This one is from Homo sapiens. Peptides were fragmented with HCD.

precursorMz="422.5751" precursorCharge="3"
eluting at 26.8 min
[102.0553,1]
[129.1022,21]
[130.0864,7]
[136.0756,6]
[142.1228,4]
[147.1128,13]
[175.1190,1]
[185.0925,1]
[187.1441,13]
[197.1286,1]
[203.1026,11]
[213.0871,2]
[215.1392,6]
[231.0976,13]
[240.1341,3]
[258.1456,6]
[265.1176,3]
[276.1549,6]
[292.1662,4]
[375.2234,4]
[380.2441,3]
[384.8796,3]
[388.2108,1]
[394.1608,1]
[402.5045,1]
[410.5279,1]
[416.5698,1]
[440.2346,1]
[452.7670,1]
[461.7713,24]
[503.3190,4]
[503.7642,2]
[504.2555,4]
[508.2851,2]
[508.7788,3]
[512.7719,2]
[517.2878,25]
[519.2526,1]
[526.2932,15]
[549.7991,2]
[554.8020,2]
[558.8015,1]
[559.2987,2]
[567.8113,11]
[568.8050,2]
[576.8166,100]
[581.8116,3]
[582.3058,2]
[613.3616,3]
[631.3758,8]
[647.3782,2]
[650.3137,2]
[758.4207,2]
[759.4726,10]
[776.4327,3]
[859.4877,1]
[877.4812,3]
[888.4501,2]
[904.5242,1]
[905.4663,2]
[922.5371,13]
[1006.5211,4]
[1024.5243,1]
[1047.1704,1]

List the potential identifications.
ITEYKQKVEK (99%)

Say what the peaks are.
| m/z | ion |
|---|---|
| 147.1128 | y_1 |
| 276.1549 | y_2 |
| 375.2234 | y_3 |
| 503.3190 | y_4 |
| 631.3758 | y_5 |
| 759.4726 | y_6 |
| 380.2441 | y_6²⁺ |
| 922.5371 | y_7 |
| 461.7713 | y_7²⁺ |
| 526.2932 | y_8²⁺ |
| 576.8166 | y_9²⁺ |
| 384.8796 | y_9³⁺ |
| 215.1392 | b_2 |
| 129.1022 | y_1-H2O |
| 130.0864 | y_1-NH3 |
| 258.1456 | y_2-H2O |
| 613.3616 | y_5-H2O |
| 904.5242 | y_7-H2O |
| 452.7670 | y_7-H2O²⁺ |
| 517.2878 | y_8-H2O²⁺ |
| 567.8113 | y_9-H2O²⁺ |
| 197.1286 | b_2-H2O |
| 187.1441 | a_2 |
| 416.5698 | parent-H2O³⁺ |
| 203.1026 | internal-TE-CO |
| 213.0871 | internal-TE-H2O |
| 231.0976 | internal-TE |
| 292.1662 | internal-YK |
| 394.1608 | internal-TEY |
| 102.0553 | imm. E |
| 136.0756 | imm. Y |